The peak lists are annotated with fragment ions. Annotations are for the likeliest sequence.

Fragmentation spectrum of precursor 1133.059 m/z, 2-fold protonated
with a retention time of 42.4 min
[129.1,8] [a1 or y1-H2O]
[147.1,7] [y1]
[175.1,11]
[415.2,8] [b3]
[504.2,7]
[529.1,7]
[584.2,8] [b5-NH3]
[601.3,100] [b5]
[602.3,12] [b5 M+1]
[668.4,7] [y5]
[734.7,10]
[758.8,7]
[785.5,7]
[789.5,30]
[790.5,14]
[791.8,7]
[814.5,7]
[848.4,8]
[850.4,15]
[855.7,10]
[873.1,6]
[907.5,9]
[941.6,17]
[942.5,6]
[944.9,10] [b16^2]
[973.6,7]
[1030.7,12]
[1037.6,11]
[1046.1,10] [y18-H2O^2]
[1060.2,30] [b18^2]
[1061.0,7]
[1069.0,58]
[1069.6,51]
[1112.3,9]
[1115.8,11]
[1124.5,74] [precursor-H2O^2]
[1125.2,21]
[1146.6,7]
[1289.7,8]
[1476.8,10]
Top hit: REEADVRNQAESLVYQTEK
Est. probability: 0.90
Modified residues: none; Backbone bonds with an ion: 5 of 18; Protein's organism: Mycolicibacterium smegmatis; Order not fixed by the main ion series: R1-E3, A4-D5, V6-V14, Y15-Q16, T17-E18

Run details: Source species: Mycolicibacterium smegmatis. Digestion: trypsin. The instrument used was Orbitrap Fusion. Expect fragment mass errors of up to 0.5 m/z.